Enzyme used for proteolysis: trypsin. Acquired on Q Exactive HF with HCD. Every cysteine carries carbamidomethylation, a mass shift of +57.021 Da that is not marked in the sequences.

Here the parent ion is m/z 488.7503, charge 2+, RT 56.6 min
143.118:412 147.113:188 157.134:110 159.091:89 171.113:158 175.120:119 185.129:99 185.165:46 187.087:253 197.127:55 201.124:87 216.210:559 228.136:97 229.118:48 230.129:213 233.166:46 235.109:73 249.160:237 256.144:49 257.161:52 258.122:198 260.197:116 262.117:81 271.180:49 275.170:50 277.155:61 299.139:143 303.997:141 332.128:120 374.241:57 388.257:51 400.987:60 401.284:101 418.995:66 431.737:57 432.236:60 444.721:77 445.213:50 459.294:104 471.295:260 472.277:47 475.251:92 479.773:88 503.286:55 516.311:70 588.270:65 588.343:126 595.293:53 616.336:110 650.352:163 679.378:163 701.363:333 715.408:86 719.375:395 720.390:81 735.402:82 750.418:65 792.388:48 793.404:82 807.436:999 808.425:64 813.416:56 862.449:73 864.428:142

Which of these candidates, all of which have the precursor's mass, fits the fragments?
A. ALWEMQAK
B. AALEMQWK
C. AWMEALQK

Answer: C

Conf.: almost certain
Fragment ions: 719.38 = y6+, 701.36 = y6-H2O+, 230.13 = a2+, 258.12 = b2+, 147.11 = y1+, 588.34 = y5+, 332.13 = int(MEA), 459.29 = y4+, 159.09 = Imm-W, 444.72 = y7-NH3++, 257.16 = y2-H2O+, 388.26 = y3+, 445.21 = int(MEAL), 275.17 = y2+